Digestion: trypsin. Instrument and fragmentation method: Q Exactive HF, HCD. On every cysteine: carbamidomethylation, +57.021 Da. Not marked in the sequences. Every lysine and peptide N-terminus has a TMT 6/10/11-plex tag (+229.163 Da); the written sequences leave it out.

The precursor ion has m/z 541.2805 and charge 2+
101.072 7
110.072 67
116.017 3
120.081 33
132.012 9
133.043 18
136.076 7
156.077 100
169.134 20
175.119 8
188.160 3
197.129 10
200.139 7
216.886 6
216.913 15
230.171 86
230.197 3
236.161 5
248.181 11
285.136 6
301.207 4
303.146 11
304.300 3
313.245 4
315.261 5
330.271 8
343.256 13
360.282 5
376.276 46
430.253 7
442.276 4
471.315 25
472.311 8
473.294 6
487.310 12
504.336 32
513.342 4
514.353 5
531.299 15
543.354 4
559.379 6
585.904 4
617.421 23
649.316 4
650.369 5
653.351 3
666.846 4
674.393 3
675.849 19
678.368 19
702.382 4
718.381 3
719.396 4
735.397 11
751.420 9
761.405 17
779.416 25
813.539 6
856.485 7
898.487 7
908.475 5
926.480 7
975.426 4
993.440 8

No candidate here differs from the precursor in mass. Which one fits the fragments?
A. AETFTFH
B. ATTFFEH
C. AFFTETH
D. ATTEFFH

A, peptide AETFTFH. b and y ions matched in the spectrum: 8 for A, 4 for B, 3 for C and 5 for D.

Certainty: 0.98
Annotation: y(1) = 156.077 | y(2) = 303.146 | b(1) = 301.207 | b(2) = 430.253 | b(3) = 531.299 | b(4) = 678.368 | b(5) = 779.416 | b(6) = 926.480 | y(2)-H2O = 285.136 | b(5)-H2O = 761.405 | b(6)-H2O = 908.475 | a(4) = 650.369 | a(5) = 751.420 | a(6) = 898.487 | imm(H) = 110.072 | imm(F) = 120.081 | whole tag = 230.171